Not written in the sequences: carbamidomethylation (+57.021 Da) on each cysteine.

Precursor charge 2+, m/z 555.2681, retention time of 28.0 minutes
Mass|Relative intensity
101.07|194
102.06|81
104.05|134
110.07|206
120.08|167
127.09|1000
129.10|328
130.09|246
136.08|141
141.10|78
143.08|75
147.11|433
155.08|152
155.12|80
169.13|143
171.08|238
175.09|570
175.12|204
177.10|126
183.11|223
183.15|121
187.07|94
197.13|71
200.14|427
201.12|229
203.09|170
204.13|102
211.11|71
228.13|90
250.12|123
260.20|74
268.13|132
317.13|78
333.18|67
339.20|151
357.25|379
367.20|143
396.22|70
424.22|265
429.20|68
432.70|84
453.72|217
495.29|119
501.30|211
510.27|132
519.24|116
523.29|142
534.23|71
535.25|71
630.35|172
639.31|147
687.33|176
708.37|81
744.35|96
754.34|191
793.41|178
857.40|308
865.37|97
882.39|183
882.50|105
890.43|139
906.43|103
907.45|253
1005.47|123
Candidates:
* AMNYEGSPIK (confidence 0.99)
Mods: none
Error: -0.6 ppm
Matched intensity: 32%
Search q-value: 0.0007
Source protein: Nucleophosmin (NPM1, P06748)
Peptide ends: one end was not made by the enzyme
Fragment ions: y(1)+ = 147.11, y(2)+ = 260.20, y(3)+ = 357.25, y(5)+ = 501.30, y(6)+ = 630.35, y(7)+ = 793.41, y(8)+ = 907.45, b(2)+ = 203.09, b(3)+ = 317.13, y(1)-H2O+ = 129.10, y(1)-NH3+ = 130.09, y(8)-NH3+ = 890.43, a(2)+ = 175.09, imm(E) = 102.06, imm(M) = 104.05, imm(Y) = 136.08

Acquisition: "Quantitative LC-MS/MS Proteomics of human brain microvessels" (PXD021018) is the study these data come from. Species of origin: Homo sapiens. Label-free quantitative proteomics of microvessels isolated from human brain samples to measure drug-metabolizing enzymes, transporters and other proteins for use in physiologically based pharmacokinetic models. The samples are individual donor brains. Digested with trypsin. Acquisition: HCD on Q Exactive HF.